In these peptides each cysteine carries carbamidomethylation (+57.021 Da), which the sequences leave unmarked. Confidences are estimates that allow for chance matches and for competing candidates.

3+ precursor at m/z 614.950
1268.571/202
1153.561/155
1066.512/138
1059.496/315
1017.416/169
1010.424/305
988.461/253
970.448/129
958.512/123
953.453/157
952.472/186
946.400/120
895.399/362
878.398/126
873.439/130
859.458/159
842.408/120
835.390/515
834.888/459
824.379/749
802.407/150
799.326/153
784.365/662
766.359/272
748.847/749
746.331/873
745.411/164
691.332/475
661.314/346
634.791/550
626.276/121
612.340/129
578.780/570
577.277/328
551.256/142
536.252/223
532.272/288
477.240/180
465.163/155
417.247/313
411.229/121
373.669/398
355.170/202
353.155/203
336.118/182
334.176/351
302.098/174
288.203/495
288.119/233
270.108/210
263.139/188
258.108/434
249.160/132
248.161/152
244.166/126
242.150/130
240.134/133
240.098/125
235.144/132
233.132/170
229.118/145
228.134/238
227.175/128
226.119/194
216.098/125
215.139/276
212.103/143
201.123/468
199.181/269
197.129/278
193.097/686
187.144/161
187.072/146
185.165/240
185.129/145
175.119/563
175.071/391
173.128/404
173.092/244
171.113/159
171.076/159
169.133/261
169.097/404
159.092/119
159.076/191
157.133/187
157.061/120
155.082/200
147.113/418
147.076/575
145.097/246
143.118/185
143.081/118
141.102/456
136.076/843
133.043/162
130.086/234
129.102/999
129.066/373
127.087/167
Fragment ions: {"y1": 175.119, "y2": 288.203, "y3": 417.247, "y4": 532.272, "y5": 661.314, "y6": 824.379, "y7": 952.472, "y8": 1066.512, "y9++": 577.277, "y10": 1268.571, "y10++": 634.791, "y11++": 691.332, "y12++": 748.847, "y13++": 784.365, "y14++": 834.888, "y15++": 878.398, "b2": 175.071, "y10-NH3++": 626.276, "b2-H2O": 157.061, "b3-H2O": 258.108, "a2": 147.076, "internal-TAD-H2O": 270.108, "internal-TAD": 288.119, "Imm-Y": 136.076, "y14++ isotope": 835.390}
Peptide call: SSTADIDSNKYEDELR 99%
Modifications: none
Elemental formula: C75H119N21O33
Monoisotopic mass: 1841.8279 Da
Intensity explained: 36%
Backbone bonds with an ion: 15 of 15
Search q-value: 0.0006
Organism: Giardia intestinalis
Residues the ladder does not order: none

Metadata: The sample was obtained from Giardia lamblia ATCC 50803. Conditions of this sample: material: trophozoite cells; medium: TYI-S-33; strain: WB-C6; genotype: parental, metronidazole sensitive. The digest was prepared with trypsin. Spectra from Q Exactive Plus, fragmentation method HCD.